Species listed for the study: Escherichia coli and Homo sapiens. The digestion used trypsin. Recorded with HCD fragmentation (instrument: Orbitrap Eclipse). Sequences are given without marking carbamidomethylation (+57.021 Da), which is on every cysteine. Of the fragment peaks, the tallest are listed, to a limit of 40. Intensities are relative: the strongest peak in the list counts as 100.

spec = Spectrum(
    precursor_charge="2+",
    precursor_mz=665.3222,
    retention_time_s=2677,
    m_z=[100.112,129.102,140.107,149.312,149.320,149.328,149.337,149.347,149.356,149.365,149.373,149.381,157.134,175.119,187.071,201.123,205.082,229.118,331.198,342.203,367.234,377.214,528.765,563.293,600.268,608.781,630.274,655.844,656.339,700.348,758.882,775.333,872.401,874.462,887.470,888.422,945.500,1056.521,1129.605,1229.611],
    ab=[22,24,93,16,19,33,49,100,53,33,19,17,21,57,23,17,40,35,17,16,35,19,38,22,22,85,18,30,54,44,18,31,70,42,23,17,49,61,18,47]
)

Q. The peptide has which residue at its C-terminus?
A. Arginine [R].

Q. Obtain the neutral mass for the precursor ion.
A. 1328.630 Da, obtained as 2 × (m/z − 1.00728).

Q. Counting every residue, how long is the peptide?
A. Residues: 10.

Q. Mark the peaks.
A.
175.119,y1
377.214,y3
563.293,y4
700.348,y5
872.401,y7
1056.521,y8
528.765,y8++
608.781,y9++
600.268,y9-NH3++

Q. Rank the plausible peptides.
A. ICK[+56.0262]GDHWTTR - probable, 90%

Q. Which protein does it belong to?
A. Eukaryotic translation initiation factor 3 subunit G (EIF3G, O75821, Homo sapiens), residues 159 to 168.